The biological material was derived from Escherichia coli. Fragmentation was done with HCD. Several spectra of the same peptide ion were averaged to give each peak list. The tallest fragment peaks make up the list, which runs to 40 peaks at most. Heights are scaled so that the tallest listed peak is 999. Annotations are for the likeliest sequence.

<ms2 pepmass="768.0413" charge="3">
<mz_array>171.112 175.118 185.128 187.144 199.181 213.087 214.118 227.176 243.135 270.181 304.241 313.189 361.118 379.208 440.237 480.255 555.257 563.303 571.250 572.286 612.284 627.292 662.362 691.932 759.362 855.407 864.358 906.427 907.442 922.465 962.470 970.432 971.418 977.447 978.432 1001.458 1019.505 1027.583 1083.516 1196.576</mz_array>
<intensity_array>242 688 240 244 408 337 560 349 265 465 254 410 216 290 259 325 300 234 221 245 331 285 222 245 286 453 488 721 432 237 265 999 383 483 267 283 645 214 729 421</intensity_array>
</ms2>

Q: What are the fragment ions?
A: y8 970.43; y9 1083.52; y8-CH4SO 906.43; y1 175.12; y9-CH4SO 1019.51; b8 864.36; b9 977.45; y7 855.41; y8-CH4SO iso1 907.44; y4 480.26; y3 379.21; y5 627.29; b2 185.13; y6-CH4SO 662.36

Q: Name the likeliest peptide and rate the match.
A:
1) ALC(cam)DEFGALL(ox)IIDEVM(ox)TGFR, very high